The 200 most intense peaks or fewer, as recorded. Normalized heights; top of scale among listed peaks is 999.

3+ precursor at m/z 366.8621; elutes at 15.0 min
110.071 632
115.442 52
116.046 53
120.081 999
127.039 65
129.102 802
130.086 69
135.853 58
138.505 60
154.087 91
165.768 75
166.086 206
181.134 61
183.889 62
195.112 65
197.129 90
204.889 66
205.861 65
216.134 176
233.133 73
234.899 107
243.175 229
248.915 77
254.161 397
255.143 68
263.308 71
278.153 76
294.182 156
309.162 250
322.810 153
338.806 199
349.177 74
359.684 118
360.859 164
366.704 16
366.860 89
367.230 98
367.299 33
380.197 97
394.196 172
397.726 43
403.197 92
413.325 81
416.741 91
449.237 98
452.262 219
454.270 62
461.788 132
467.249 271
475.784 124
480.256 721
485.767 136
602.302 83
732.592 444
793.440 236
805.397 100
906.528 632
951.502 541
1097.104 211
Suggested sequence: RPPEHTSKF (confident)
PTMs: none
Calculated mass: 1097.5618 Da
Bond coverage: 6 of 8
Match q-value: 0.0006
Taxon: Homo sapiens
Peak identities: {"120.08": "imm(F)", "480.26": "b4", "110.07": "imm(H)", "254.16": "b2", "467.25": "b8++", "309.16": "b5++", "452.26": "a4", "166.09": "y1", "216.13": "internal SK", "394.20": "b7-H2O++", "360.86": "prec-H2O+++", "294.18": "y2", "359.68": "b6++", "805.40": "b7", "403.20": "b7++", "366.86": "prec+++", "195.11": "internal PP"}

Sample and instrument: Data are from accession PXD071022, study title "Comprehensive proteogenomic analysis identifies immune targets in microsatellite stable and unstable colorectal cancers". The sample was taken from Homo sapiens. Sample conditions: material: primary tumor tissue (colon); clinical group: mucinous adenocarcinoma; extract: HLA class I peptides (W6/32 immunoprecipitation). No protease digestion was performed before the peptides were measured. Instrument used: Orbitrap Ascend.